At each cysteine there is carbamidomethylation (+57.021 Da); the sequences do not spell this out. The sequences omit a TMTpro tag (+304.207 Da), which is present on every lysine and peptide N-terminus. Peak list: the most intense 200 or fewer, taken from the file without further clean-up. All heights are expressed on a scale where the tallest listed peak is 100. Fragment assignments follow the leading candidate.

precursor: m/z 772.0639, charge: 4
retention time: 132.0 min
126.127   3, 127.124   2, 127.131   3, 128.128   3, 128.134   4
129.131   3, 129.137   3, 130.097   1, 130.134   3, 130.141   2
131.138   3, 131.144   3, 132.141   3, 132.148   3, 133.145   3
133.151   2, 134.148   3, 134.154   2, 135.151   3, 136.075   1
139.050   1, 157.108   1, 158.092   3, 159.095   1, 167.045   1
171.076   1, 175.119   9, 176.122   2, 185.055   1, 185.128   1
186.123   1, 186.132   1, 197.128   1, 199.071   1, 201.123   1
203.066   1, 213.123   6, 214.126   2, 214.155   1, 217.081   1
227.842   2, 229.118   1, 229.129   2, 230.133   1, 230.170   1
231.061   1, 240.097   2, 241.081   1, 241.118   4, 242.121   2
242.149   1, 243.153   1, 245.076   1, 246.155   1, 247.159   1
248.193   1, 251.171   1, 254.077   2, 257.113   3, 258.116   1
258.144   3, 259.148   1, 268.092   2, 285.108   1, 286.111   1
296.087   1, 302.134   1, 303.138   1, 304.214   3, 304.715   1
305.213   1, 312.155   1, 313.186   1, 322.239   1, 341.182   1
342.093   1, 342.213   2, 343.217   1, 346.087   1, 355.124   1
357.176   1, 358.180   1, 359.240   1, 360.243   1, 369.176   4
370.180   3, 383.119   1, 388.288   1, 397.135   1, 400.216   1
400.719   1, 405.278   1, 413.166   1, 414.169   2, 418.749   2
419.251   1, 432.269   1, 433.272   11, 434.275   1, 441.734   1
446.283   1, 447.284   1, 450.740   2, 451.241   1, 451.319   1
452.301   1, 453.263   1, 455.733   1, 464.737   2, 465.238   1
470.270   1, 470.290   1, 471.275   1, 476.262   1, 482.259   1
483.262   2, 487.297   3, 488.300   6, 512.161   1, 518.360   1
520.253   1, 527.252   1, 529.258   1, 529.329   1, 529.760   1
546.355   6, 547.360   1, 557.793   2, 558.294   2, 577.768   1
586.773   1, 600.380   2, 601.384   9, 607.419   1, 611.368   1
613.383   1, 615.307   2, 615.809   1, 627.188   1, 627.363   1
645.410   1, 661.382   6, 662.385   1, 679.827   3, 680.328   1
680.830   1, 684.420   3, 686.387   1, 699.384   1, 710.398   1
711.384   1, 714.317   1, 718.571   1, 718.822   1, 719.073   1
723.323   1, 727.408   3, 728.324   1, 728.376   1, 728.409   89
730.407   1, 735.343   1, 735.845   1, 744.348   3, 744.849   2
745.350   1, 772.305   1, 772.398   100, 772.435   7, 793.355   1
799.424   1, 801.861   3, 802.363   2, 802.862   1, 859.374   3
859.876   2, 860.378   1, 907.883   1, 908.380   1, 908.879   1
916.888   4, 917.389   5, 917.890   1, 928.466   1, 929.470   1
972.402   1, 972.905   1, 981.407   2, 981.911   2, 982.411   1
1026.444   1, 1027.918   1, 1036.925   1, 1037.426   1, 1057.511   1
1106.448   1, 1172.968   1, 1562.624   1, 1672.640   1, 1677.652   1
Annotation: y_1 (175.12), y_2 (607.42), y_2^2+ (304.21), y_4^2+ (418.75), y_5^2+ (476.26), y_6^2+ (557.79), y_7^2+ (615.31), y_8^2+ (679.83), y_9^2+ (744.35), y_10^2+ (801.86), y_11^2+ (859.37), y_12^2+ (916.89), y_13^2+ (981.41), b_1 (433.27), b_2 (546.36), b_3 (661.38), y_1-H2O (157.11), y_1-NH3 (158.09), y_9-H2O^2+ (735.34), y_10-NH3^2+ (793.36), y_12-H2O^2+ (907.88), y_12-NH3^2+ (908.38), y_13-H2O^2+ (972.40), y_14-H2O^2+ (1036.93), b_2-NH3 (529.33), b_4-H3PO4 (730.41), b_6-H3PO4 (1026.44), a_1 (405.28), a_2 (518.36), int(DDD) (346.09), imm. Y (136.08), tag ion (305.21), tag reporter (126.13), tag reporter (127.12), tag reporter (127.13), tag reporter (128.13), tag reporter (128.13), tag reporter (129.13), tag reporter (129.14), tag reporter (130.13), tag reporter (130.14), tag reporter (131.14), tag reporter (131.14), tag reporter (132.14), tag reporter (132.15), tag reporter (133.15), tag reporter (133.15), tag reporter (134.15), tag reporter (134.15), tag reporter (135.15), y_1-NH3 13C (159.10), y_1 13C (176.12), y_2^2+ 13C (304.72), y_4^2+ 13C (419.25), b_1 13C (434.28), b_2 13C (547.36), y_6^2+ 13C (558.29), y_7^2+ 13C (615.81), b_3 13C (662.39), y_8^2+ 13C (680.33), y_8^2+ 13C2 (680.83), y_9-H2O^2+ 13C (735.85), y_9^2+ 13C (744.85), y_9^2+ 13C2 (745.35), y_10^2+ 13C (802.36), y_10^2+ 13C2 (802.86), y_11^2+ 13C (859.88), y_11^2+ 13C2 (860.38), y_12-NH3^2+ 13C (908.88), y_12^2+ 13C (917.39), y_12^2+ 13C2 (917.89), y_13-H2O^2+ 13C (972.91), y_13^2+ 13C (981.91), y_13^2+ 13C2 (982.41), y_14-H2O^2+ 13C (1037.43)
Leading candidate: QIDS(ph)S(ph)EEDDDEEDYDNDKR, probability 99%
Mods: phosphorylation on S4 and phosphorylation on S5
Formula: C106[13C]14H185N27[15N]4O59P2
Calculated monoisotopic mass: 3084.2255 Da
Precursor error: +0.3 ppm
Bonds covered: 15 of 18
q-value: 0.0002
Organism: Homo sapiens
Order not fixed by the main ion series: S4-E6, N16-D17

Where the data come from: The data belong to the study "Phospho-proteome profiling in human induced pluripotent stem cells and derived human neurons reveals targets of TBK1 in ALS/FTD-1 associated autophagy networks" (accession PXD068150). Source species: Homo sapiens. Proteolytic enzyme: trypsin. Frag. method: HCD.